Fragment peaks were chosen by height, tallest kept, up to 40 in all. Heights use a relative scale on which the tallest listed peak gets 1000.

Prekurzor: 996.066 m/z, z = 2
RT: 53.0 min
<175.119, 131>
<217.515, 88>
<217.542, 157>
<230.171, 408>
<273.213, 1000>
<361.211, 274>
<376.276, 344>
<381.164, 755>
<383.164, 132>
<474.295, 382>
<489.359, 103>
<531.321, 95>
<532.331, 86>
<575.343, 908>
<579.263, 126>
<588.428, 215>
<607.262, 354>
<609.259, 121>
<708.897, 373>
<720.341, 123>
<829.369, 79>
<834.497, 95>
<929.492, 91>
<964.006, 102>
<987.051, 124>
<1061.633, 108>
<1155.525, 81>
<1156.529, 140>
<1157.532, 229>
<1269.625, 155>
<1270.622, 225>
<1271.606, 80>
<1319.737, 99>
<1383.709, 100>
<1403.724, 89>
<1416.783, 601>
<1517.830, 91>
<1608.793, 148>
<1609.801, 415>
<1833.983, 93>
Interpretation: [+229.1629]-MLTPPMGTVMDVLK[+229.1629]
Reliability: high, 99%
Could also be: none in contention
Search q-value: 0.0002; Protein: Transforming growth factor-beta-induced protein ig-h3 (Tgfbi, D4A8G5); Residues: 497-510; Protein's organism: Rattus norvegicus; Observed mass: 1990.117 Da
Peaks accounted for:
<175.119, 131> ?
<217.515, 88> ?
<217.542, 157> ?
<230.171, 408> cleaved tag
<273.213, 1000> ?
<361.211, 274> b_1
<376.276, 344> y_1
<381.164, 755> ?
<383.164, 132> ?
<474.295, 382> b_2
<489.359, 103> y_2
<531.321, 95> ?
<532.331, 86> ?
<575.343, 908> b_3
<579.263, 126> ?
<588.428, 215> y_3
<607.262, 354> ?
<609.259, 121> ?
<708.897, 373> y_11^2
<720.341, 123> ?
<829.369, 79> ?
<834.497, 95> y_5
<929.492, 91> ?
<964.006, 102> ?
<987.051, 124> p-H2O^2
<1061.633, 108> ?
<1155.525, 81> ?
<1156.529, 140> ?
<1157.532, 229> ?
<1269.625, 155> ?
<1270.622, 225> ?
<1271.606, 80> ?
<1319.737, 99> y_10
<1383.709, 100> ?
<1403.724, 89> ?
<1416.783, 601> y_11
<1517.830, 91> y_12
<1608.793, 148> ?
<1609.801, 415> ?
<1833.983, 93> ?

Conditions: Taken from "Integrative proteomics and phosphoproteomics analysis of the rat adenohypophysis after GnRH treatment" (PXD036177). The sample derives from Rattus norvegicus. Conditions of this sample: material: adenohypophysis; multiplexed conditions: negative control and GnRH (gonadorelin) treated. The digestion used trypsin. Fragmentation was carried out by HCD, with Q Exactive HF as the instrument.